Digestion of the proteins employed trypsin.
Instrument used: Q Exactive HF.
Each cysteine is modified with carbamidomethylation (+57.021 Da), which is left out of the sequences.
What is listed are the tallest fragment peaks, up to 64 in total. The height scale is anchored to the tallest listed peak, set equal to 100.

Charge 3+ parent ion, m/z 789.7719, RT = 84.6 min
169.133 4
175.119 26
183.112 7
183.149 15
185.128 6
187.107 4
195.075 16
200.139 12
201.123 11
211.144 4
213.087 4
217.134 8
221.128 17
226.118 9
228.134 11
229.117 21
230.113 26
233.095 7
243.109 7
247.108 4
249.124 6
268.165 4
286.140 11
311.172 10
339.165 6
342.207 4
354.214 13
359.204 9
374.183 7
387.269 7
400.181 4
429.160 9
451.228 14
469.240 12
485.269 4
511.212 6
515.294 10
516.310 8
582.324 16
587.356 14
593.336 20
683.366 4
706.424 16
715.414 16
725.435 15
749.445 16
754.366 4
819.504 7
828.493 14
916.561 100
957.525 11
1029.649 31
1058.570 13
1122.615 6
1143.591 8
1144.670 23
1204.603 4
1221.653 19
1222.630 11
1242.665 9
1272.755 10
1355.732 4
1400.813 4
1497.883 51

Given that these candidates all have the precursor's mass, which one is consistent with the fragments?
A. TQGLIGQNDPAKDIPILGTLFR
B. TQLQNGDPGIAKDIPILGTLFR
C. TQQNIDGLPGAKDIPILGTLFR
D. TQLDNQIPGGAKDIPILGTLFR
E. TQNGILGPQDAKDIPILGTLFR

Candidate C: TQQNIDGLPGAKDIPILGTLFR. b and y ions matched to peaks: 9 for A, 9 for B, 12 for C, 10 for D and 9 for E.

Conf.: 99%
Fragment annotation: y1 = 175.12; LP-CO internal = 183.15; AK internal = 200.14; ID-CO internal = 201.12; LP internal = 211.14; b2-NH3 = 213.09; PGA internal = 226.12; NI internal = 228.13; ID internal = 229.12; b2 = 230.11; QN internal = 243.11; GLP internal = 268.17; IDG internal = 286.14; PGAK internal = 354.21; NIDG internal = 400.18; PGAKD internal = 469.24; PGAKDI internal = 582.32; y5 = 593.34; y6 = 706.42; y14^2+ = 749.45; y7 = 819.50; y8 = 916.56; y9 = 1029.65; y10 = 1144.67; y11 = 1272.76; y13 = 1400.81; y14 = 1497.88